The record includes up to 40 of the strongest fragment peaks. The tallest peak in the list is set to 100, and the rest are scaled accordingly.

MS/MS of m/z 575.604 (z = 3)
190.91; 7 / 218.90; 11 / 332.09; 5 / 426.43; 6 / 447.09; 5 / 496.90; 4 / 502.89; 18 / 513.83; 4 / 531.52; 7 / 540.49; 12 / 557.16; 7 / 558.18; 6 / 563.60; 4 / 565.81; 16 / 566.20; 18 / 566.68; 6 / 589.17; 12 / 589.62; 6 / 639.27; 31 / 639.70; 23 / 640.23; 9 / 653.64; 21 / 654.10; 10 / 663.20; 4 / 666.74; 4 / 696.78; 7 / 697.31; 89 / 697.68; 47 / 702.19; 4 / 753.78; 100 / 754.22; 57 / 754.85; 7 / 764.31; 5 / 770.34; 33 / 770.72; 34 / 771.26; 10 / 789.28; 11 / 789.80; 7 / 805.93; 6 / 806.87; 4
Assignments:
218.90	b(2)
502.89	y(13)+++ or y(8)++
589.17	y(10)++
653.64	y(11)++
663.20	b(6)
666.74	b(12)++
697.31	y(12)++
753.78	y(13)++
789.28	y(14)++
Proposed peptide: FAISEDGVNFHDFAR
Estimated probability: 99%
Formula: C78H109N21O24; Calculated monoisotopic mass: 1723.7954 Da; Matched intensity: 40%; Bonds covered: 7 of 14; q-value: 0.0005; Neutral mass: 1723.790 Da; Order taken from the database: G7-D12, F13-R15

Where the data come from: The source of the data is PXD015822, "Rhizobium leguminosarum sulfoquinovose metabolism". The specimen is from Rhizobium cf. leguminosarum. Sample conditions: material: whole cell lysate; treatment: sulfoquinovose. Peptides were produced with trypsin as the protease. Peptides were fragmented with CID and the spectra were recorded on LTQ Orbitrap Elite. Fragment m/z values are accurate only to about 0.5.